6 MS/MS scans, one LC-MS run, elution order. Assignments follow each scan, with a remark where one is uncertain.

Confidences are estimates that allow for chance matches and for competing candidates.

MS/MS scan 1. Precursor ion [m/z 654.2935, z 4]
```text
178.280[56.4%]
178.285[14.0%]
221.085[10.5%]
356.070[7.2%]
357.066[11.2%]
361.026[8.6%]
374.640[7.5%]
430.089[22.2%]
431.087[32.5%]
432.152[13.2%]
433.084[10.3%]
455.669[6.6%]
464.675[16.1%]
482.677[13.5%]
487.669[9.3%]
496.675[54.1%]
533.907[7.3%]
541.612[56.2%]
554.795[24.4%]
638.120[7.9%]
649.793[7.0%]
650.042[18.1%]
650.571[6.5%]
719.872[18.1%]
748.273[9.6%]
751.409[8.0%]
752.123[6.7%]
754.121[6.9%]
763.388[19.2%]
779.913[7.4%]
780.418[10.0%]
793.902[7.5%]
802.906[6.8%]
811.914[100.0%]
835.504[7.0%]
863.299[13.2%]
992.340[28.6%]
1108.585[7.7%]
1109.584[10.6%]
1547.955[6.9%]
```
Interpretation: YGHNEM(+15.99)DEPSTTQPM(+15.99)LYDAVRK
Conf.: high
Mods: oxidation on M6 and oxidation on M15
Chemical formula: C110H168N30O40S2
Explained intensity: 60%
Bond coverage: 7 of 21
Source protein: 2-oxoglutarate dehydrogenase E1 component (odhA, P23129)
Species: Bacillus subtilis
Ions assigned: 374.640 -> b6 2+, 432.152 -> b7 2+, 487.669 -> b8-H2O 2+, 496.675 -> b8 2+, 541.612 -> y14 3+, 554.795 -> y9 2+, 649.793 -> prec-H2O 4+, 650.042 -> prec-NH3 4+, 719.872 -> y12 2+, 748.273 -> b6, 751.409 -> y6, 763.388 -> y13 2+, 779.913 -> y14-CH4SO 2+, 780.418 -> y14-CH4SO 2+ 13C, 802.906 -> y14-H2O 2+, 811.914 -> y14 2+, 863.299 -> b7, 992.340 -> b8, 1108.585 -> y9

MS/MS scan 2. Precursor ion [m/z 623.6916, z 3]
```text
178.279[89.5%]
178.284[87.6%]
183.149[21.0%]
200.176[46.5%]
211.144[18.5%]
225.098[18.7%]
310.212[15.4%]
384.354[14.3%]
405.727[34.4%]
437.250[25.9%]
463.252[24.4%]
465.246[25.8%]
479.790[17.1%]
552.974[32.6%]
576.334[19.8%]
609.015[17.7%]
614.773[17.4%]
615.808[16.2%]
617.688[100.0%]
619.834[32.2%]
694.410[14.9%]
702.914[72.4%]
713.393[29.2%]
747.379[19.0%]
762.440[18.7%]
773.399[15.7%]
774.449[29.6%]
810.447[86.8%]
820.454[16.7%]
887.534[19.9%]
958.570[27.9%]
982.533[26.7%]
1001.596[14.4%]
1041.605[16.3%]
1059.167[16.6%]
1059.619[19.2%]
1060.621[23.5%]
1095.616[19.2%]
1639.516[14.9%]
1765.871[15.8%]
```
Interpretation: LVDHPLVIATPHLGASTK
Conf.: high
Mods: none
Chemical formula: C85H141N23O24
Explained intensity: 61%
Bond coverage: 9 of 17
Source protein: D-3-phosphoglycerate dehydrogenase (serA, P35136)
Species: Bacillus subtilis
Ions assigned: 183.149 -> PL-CO internal, 211.144 -> PL internal, 310.212 -> PLV internal, 405.727 -> y8 2+, 437.250 -> a4, 463.252 -> y5, 465.246 -> b4, 479.790 -> b9 2+, 552.974 -> y16 3+, 576.334 -> y6, 617.688 -> prec-H2O 3+, 702.914 -> y14 2+, 713.393 -> y7, 762.440 -> y15-H2O 2+, 774.449 -> b7, 810.447 -> y8, 887.534 -> b8, 958.570 -> b9, 982.533 -> y10, 1041.605 -> b10-H2O, 1059.619 -> b10, 1060.621 -> b10 13C, 1095.616 -> y11

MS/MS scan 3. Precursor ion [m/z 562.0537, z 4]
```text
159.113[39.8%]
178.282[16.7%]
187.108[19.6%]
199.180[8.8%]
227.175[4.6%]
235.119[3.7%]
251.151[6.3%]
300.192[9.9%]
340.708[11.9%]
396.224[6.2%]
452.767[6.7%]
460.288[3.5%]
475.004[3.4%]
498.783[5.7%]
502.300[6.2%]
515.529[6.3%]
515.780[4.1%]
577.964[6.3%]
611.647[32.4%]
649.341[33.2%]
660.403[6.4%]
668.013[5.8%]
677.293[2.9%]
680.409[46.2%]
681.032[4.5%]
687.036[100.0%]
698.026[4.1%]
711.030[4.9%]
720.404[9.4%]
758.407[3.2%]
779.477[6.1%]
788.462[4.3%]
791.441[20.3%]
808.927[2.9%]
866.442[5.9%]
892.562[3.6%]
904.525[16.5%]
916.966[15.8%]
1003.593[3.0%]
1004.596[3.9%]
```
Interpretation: SVLLTDTTFRDAHQSLLATR
Conf.: very high
Mods: none
Chemical formula: C97H161N29O32
Explained intensity: 62%
Bond coverage: 10 of 19
Source protein: Pyruvate carboxylase (pyc, Q9KWU4)
Species: Bacillus subtilis
Ions assigned: 159.113 -> a2, 187.108 -> b2, 199.180 -> LL-CO internal, 227.175 -> LL internal, 300.192 -> b3, 460.288 -> y4, 498.783 -> y9 2+, 515.529 -> y18 4+, 515.780 -> y18 4+ 13C, 577.964 -> y15 3+, 611.647 -> y16 3+, 649.341 -> y17 3+, 660.403 -> y6, 687.036 -> y18 3+, 758.407 -> y13 2+, 788.462 -> y7, 808.927 -> y14 2+, 866.442 -> y15 2+, 916.966 -> y16 2+

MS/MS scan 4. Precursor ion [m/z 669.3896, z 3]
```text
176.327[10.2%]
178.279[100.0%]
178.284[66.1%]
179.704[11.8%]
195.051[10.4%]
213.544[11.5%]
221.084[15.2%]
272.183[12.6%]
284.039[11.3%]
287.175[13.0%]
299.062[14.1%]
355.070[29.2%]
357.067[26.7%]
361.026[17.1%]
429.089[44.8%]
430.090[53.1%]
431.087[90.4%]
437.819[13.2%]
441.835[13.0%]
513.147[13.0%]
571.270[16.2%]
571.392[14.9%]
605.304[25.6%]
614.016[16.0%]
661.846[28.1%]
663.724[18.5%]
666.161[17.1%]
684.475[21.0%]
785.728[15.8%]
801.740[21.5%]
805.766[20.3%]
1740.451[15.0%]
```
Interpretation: KLGHSYVGTEHILLGLIR
Conf.: low
Ions assigned: 571.392 -> y5, 605.304 -> b11 2+, 661.846 -> b12 2+, 663.724 -> prec-NH3 3+, 684.475 -> y6

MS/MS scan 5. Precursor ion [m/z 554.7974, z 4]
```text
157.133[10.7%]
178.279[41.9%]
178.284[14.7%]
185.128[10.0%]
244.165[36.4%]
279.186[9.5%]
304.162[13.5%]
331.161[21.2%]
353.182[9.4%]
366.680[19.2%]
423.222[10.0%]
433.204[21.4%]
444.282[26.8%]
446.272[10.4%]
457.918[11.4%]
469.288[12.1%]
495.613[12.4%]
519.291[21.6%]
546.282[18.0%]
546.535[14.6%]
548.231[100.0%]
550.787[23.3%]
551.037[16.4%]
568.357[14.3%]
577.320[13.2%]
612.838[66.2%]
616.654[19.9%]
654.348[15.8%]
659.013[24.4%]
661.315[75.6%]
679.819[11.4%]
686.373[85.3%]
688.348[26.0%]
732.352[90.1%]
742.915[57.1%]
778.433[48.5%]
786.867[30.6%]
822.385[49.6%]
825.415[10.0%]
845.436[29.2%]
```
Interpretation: RIQAVDDKVQAFLALDEER
Conf.: very high
Mods: none
Chemical formula: C96H158N28O32
Explained intensity: 64%
Bond coverage: 10 of 18
Source protein: Glutamyl-tRNA(Gln) amidotransferase subunit A (gatA, O06491)
Species: Bacillus subtilis
Ions assigned: 157.133 -> LA-CO internal, 185.128 -> LA internal, 304.162 -> y2, 331.161 -> y5 2+, 366.680 -> y6 2+, 423.222 -> y7 2+, 433.204 -> y3, 457.918 -> b12 3+, 469.288 -> b4, 495.613 -> b13 3+, 519.291 -> b14 3+, 548.231 -> y4, 568.357 -> b5, 577.320 -> b10 2+, 612.838 -> b11 2+, 661.315 -> y5, 686.373 -> b12 2+, 732.352 -> y6, 742.915 -> b13 2+, 778.433 -> b14 2+, 845.436 -> y7

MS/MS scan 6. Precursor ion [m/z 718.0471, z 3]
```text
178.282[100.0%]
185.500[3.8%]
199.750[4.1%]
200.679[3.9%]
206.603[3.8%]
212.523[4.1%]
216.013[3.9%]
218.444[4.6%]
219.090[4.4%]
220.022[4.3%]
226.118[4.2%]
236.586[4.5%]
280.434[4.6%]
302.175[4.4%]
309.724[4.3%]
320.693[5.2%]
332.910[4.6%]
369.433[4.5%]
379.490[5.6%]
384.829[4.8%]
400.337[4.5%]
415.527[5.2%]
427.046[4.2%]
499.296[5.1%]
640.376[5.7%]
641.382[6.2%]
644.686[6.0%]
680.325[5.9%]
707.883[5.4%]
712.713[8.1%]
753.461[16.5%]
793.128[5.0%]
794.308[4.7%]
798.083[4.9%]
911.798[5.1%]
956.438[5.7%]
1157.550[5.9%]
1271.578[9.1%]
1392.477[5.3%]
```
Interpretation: RALDIAIKDSIEFFVDGDK
Conf.: high
Mods: none
Chemical formula: C97H154N24O31
Explained intensity: 16%
Bond coverage: 5 of 18
Source protein: Putative transition state regulator Abh (abh, P39758)
Species: Bacillus subtilis
Ions assigned: 320.693 -> b6 2+, 640.376 -> b6, 680.325 -> y6, 753.461 -> b7, 956.438 -> y8, 1271.578 -> y11

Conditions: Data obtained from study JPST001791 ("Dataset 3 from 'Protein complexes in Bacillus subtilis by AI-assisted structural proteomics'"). Sample source (organism): Bacillus subtilis subsp. subtilis str. 168. Cells crosslinked in suspension with DSSO, lysed; soluble proteome fractionated by protein SEC into pools; tryptic digestion; crosslinked peptides enriched by SCX and separated by peptide SEC; Orbitrap Fusion Lumos or Q Exactive HF LC-MS/MS. Sample conditions: strain: 168; material: cells, soluble proteome; treatment: in-cell crosslinking with DSSO; extract: crosslinked peptides enriched by cation exchange and size exclusion chromatography. The digestion used trypsin. Mass spectrometer used: Orbitrap Fusion Lumos.